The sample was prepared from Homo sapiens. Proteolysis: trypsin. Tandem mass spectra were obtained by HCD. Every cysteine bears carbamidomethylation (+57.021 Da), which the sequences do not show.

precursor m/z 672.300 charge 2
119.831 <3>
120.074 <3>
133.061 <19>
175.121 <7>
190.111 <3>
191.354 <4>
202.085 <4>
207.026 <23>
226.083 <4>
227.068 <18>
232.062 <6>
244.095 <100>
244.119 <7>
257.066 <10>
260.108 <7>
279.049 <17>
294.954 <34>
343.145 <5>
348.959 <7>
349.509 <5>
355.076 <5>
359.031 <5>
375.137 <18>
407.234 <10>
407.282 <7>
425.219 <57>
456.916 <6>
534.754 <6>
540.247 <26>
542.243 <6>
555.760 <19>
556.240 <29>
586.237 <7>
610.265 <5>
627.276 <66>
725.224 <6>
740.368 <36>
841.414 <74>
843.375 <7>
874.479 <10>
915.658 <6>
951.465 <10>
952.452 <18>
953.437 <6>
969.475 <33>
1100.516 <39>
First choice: DQMQTISN[+0.9840]SYR [0.90]
Elemental formula: C54H86N16O22S
Monoisotopic mass: 1342.5823 Da
Protein match: Cas scaffolding protein family member 4 (CASS4, Q9NQ75)
Observed mass: 1342.585 Da
What each peak is: 244.095 (b2); 841.414 (y7); 627.276 (y5); 425.219 (y3); 1100.516 (y9); 740.368 (y6); 969.475 (y8); 540.247 (y4); 952.452 (y8-NH3); 227.068 (b2-NH3); 375.137 (b3); 951.465 (y8-H2O); 586.237 (b5-H2O); 260.108 (internal-QM); 175.121 (y1); 542.243 (y9-NH3(2+)); 226.083 (b2-H2O)